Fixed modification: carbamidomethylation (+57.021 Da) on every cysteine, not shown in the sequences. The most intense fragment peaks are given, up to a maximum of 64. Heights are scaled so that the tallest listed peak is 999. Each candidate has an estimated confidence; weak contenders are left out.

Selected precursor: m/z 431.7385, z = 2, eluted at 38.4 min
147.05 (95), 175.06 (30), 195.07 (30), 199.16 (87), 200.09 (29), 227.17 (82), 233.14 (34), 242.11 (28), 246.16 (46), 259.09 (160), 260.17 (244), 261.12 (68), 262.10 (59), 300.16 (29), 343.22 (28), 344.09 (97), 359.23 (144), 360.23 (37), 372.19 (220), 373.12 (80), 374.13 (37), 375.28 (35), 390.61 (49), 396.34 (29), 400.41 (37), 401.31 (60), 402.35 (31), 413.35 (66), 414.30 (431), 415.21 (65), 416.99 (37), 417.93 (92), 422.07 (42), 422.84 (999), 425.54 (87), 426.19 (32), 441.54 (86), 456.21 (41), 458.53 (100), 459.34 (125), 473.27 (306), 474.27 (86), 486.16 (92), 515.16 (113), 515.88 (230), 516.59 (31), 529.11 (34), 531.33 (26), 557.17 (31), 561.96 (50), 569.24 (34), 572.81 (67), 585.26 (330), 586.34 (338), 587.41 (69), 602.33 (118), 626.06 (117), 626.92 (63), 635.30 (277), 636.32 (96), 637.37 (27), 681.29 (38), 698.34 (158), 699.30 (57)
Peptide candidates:
1. EM[Oxidation]INVLK 0.99
Mods: oxidation on M2
Formula: C37H67N9O12S
Precursor error: -0.6 ppm
Matched intensity: 49%
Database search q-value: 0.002
Protein match: 6,7-dimethyl-8-ribityllumazine synthase (ribH, P61717)
Residues: 146-152
Protein's organism: Escherichia coli
Observed mass: 861.462 Da
Termini: one end was not made by the enzyme
Order taken from the database: E1-M2
Annotation: 147.05 y1 | 260.17 y2 | 359.23 y3 | 473.27 y4 | 586.34 y5 | 242.11 y2-18 | 456.21 y4-17 | 259.09 b2-18 | 372.19 b3-18 | 486.16 b4-18 | 585.26 b5-18 | 698.34 b6-18 | 422.84 prec-18^2+ | 360.23 y3 13C | 474.27 y4 13C | 587.41 y5 13C

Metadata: The biological material was derived from Escherichia coli. Sample details: method: C18 nanoLC, Orbitrap Fusion Lumos, positive mode, DDA CID. Enzyme used for proteolysis: trypsin. The spectra were recorded with CID fragmentation. Fragment tolerance: 0.5 m/z.